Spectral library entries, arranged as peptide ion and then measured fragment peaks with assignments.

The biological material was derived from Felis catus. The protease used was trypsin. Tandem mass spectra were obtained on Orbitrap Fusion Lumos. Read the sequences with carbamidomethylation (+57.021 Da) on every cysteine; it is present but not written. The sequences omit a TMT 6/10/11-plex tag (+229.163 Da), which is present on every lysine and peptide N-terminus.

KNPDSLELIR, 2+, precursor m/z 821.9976
	1487.86, int 71
	1485.86, int 79
	1484.86, int 26
	1484.67, int 18
	1470.82, int 16
	1468.87, int 26 (b9)
	1467.84, int 19
	1242.71, int 26 (b7)
	1202.22, int 15
	1056.56, int 24 (y9)
	1039.54, int 18 (y9-NH3)
	942.52, int 26 (y8)
	913.55, int 59 (b4)
	813.48, int 37 (prec-NH3^2)
	734.94, int 18 (b9^2)
	730.44, int 100 (y6)
	701.47, int 32 (b2)
	678.40, int 44 (b8^2)
	621.86, int 92 (b7^2)
	607.86, int 18
	589.70, int 17
	587.43, int 35 (b1)
	457.28, int 20
	401.29, int 23 (y3)
	388.62, int 15
	325.05, int 12
	230.17, int 60 (intact tag)
	201.02, int 11
	184.87, int 11
	178.24, int 26
	175.12, int 82 (y1)
	142.59, int 9
	141.23, int 10
	121.39, int 9
	110.07, int 8
Confidence in the match: 0.99